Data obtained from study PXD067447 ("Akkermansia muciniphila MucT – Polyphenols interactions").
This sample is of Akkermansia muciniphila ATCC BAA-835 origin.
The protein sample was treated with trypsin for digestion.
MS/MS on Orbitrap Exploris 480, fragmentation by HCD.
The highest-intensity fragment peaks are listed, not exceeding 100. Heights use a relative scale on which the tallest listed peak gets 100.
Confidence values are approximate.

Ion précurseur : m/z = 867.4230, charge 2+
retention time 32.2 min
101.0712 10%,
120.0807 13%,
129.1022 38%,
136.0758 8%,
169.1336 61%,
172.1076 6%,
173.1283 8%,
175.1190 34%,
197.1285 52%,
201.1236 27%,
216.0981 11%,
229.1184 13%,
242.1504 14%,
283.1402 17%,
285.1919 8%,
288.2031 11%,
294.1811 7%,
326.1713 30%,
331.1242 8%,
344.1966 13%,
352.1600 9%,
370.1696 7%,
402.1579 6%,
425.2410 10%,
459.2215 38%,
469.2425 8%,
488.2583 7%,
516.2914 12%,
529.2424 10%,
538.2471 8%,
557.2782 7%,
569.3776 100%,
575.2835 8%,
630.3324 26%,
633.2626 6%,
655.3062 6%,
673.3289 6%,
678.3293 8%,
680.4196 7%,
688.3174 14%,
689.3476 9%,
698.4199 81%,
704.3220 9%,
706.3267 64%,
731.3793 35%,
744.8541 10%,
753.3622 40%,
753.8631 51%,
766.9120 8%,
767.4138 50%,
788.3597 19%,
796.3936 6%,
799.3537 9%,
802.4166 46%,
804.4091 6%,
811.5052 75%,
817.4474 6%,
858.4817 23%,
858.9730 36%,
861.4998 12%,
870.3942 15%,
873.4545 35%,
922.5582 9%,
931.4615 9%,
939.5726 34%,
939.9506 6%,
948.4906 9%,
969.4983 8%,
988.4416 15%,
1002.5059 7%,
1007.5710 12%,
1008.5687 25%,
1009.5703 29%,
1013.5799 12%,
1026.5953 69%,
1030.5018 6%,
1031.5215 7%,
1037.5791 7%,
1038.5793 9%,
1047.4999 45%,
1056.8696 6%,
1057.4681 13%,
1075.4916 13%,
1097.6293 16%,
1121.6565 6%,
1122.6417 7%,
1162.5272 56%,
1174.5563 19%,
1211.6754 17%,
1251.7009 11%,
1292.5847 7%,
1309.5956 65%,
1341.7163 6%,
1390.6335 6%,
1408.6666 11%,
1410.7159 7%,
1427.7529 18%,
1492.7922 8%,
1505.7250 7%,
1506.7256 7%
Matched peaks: 175.1190 is y1 +R, 288.2031 is y2 +I, 516.2914 is y5 +GNG, 630.3324 is y6 +N, 731.3793 is y7 +T, 802.4166 is y8 +A, 873.4545 is y9 +A, 1047.4999 is y10 +C[+71.0371], 1162.5272 is y11 +D, 1309.5956 is y12 +F, 655.3062 is y12 2+, 1408.6666 is y13 +V, 1505.7250 is y14 +P, 753.3622 is y14 2+, 229.1184 is b2 +DL, 326.1713 is b3 +P, 425.2410 is b4 +V, 744.8541 is y14-NH3 2+, 201.1236 is a2, 344.1966 is int PVF, 459.2215 is int PVFD, 120.0807 is immonium F, 753.8631 is y14 2+ isotope, 1506.7256 is y14 isotope
Candidate sequences:
1) DLPVFDC[+71.0371]AATNGNGIR - high, 90%
Modifications: propionamide on C7; Formula: C73H116N22O25S; Calculated mass: 1732.8203 Da; Error: +6.4 ppm; Bonds covered: 12 of 15; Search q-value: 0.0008; Taxon: Akkermansia muciniphila; Neutral mass: 1732.831 Da; Stretches of unproven order: D1-L2, G12-G14